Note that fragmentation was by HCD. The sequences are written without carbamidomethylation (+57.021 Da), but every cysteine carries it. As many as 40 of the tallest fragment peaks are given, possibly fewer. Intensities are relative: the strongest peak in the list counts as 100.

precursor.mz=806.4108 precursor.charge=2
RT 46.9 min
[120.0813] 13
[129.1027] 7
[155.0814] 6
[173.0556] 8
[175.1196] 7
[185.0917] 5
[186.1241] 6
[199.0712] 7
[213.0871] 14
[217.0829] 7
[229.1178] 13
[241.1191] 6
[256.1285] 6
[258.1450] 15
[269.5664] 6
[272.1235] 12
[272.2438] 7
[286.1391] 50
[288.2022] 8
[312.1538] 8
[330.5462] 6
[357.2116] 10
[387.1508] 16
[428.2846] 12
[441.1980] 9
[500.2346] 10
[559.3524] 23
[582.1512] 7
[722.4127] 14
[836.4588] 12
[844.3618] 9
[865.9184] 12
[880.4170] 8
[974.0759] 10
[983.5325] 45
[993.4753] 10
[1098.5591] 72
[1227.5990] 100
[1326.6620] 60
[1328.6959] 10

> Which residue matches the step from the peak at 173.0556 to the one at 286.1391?
The gap comes to 113.0835. The residue that fits is leucine or isoleucine (L/I), residue mass 113.0841.

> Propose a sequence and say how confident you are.
1) N[Deamidated]GIVEDFNYGTLLR (confidence 90%)

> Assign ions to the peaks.
120.0813 [imm F], 173.0556 [b2], 175.1196 [y1], 229.1178 [VE internal], 258.1450 [a3], 286.1391 [b3], 288.2022 [y2], 559.3524 [y5], 722.4127 [y6], 836.4588 [y7], 983.5325 [y8], 1098.5591 [y9], 1227.5990 [y10], 1326.6620 [y11]